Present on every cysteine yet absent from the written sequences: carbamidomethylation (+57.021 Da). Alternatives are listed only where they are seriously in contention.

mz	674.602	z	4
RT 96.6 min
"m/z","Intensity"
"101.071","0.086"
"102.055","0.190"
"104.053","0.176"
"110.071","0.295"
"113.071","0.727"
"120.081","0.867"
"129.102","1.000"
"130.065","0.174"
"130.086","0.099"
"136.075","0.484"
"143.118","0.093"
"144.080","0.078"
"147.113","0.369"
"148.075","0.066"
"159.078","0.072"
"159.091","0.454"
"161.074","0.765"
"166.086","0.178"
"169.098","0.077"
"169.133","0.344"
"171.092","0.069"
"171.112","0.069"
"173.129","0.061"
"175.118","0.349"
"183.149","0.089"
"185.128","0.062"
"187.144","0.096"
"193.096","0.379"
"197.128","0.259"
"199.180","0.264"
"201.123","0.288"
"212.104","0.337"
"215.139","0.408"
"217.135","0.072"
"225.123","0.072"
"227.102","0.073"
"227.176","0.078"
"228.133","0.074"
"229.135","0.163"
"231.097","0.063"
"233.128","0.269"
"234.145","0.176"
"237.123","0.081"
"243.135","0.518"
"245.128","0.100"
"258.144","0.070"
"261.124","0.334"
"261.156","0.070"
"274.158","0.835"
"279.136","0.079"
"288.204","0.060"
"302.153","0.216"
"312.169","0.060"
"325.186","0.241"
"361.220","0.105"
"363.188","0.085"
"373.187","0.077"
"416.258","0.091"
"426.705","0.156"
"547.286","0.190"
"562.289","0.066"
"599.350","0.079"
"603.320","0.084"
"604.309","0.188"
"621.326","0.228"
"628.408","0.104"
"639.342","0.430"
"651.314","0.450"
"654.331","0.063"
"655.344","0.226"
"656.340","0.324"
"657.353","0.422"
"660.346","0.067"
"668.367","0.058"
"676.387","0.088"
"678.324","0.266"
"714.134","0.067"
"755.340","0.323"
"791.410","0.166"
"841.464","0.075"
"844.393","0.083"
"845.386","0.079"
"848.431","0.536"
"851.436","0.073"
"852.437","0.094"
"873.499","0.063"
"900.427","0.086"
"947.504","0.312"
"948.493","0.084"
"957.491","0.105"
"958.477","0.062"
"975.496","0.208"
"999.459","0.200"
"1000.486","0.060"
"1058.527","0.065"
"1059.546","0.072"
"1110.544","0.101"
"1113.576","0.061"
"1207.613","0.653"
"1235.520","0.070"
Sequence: (ac)-M(ox)LTPAFHYDILKPYVGLMADSVR (confidence 0.90)
Elemental formula: C124H191N29O34S2
Theoretical neutral mass: 2694.3550 Da
Explained intensity: 25%
Taxon: Homo sapiens
Measured neutral mass: 2694.379 Da
Stretches of unproven order: M1-L11, A19-D20, S21-V22
Explained peaks:
y1 175.118
y3 361.220
y5 547.286
y6 678.324
y7 791.410
y8 848.431
y9 947.504
y10 1110.544
y11 1207.613
y11++ 604.309
y12++ 668.367
b6-CH4SO 655.344
int(GLM) 302.153
immonium M 104.053
immonium H 110.071
immonium F 120.081
immonium Y 136.075

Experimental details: The biological source of the sample is Homo sapiens. Conditions of this sample: material: liver tissue; method: LC-MS/MS, Q Exactive HF. Digestion: trypsin. Fragment ions were generated by HCD.